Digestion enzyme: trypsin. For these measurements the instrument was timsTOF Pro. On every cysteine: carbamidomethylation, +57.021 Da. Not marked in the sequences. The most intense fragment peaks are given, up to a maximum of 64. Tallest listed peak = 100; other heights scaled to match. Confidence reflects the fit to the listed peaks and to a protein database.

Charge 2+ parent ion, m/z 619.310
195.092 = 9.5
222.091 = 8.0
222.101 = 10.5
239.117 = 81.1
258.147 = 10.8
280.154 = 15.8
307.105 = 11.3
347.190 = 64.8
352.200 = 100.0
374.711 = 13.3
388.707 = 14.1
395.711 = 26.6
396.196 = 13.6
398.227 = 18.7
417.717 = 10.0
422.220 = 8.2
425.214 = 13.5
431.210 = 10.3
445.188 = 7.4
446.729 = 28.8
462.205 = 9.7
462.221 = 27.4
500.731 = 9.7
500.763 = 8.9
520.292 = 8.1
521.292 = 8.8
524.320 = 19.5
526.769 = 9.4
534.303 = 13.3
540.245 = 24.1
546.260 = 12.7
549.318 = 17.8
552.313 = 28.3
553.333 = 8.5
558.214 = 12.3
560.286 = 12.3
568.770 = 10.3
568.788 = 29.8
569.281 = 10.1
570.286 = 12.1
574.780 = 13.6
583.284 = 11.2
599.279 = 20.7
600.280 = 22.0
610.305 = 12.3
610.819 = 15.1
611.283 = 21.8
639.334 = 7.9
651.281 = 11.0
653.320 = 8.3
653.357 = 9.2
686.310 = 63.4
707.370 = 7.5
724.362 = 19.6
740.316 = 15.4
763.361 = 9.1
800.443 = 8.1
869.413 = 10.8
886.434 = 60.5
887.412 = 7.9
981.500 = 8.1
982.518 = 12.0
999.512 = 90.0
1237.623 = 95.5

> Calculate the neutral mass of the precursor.
Computed: 1236.605 Da. Method: (m/z − 1.00728) × 2.

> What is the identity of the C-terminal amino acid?
Lysine, i.e. K.

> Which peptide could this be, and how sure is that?
* THLSLSHDAEK: 95%

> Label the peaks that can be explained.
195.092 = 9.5 ?
222.091 = 8.0 ?
222.101 = 10.5 ?
239.117 = 81.1 b2
258.147 = 10.8 y2-H2O
280.154 = 15.8 ?
307.105 = 11.3 ?
347.190 = 64.8 y3
352.200 = 100.0 b3
374.711 = 13.3 ?
388.707 = 14.1 b7++
395.711 = 26.6 ?
396.196 = 13.6 ?
398.227 = 18.7 ?
417.717 = 10.0 ?
422.220 = 8.2 ?
425.214 = 13.5 internal SLSH
431.210 = 10.3 ?
445.188 = 7.4 y4-NH3
446.729 = 28.8 ?
462.205 = 9.7 ?
462.221 = 27.4 y4
500.731 = 9.7 ?
500.763 = 8.9 ?
520.292 = 8.1 ?
521.292 = 8.8 ?
524.320 = 19.5 a5
526.769 = 9.4 ?
534.303 = 13.3 b5-H2O
540.245 = 24.1 ?
546.260 = 12.7 b10++
549.318 = 17.8 ?
552.313 = 28.3 b5
553.333 = 8.5 ?
558.214 = 12.3 ?
560.286 = 12.3 ?
568.770 = 10.3 ?
568.788 = 29.8 y10++
569.281 = 10.1 ?
570.286 = 12.1 ?
574.780 = 13.6 ?
583.284 = 11.2 ?
599.279 = 20.7 y5
600.280 = 22.0 ?
610.305 = 12.3 precursor-H2O++
610.819 = 15.1 ?
611.283 = 21.8 ?
639.334 = 7.9 ?
651.281 = 11.0 ?
653.320 = 8.3 ?
653.357 = 9.2 ?
686.310 = 63.4 y6
707.370 = 7.5 ?
724.362 = 19.6 ?
740.316 = 15.4 ?
763.361 = 9.1 ?
800.443 = 8.1 ?
869.413 = 10.8 y8-NH3
886.434 = 60.5 y8
887.412 = 7.9 ?
981.500 = 8.1 y9-H2O
982.518 = 12.0 ?
999.512 = 90.0 y9
1237.623 = 95.5 precursor

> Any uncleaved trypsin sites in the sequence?
There are none.

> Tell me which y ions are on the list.
y3, y4, y5, y6, y8, y9 and y10.

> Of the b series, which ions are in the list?
b2, b3, b5, b7 and b10.

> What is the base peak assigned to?
You are looking at b3 at m/z 352.200, which corresponds to the first 3 residues (THL), charge 1+.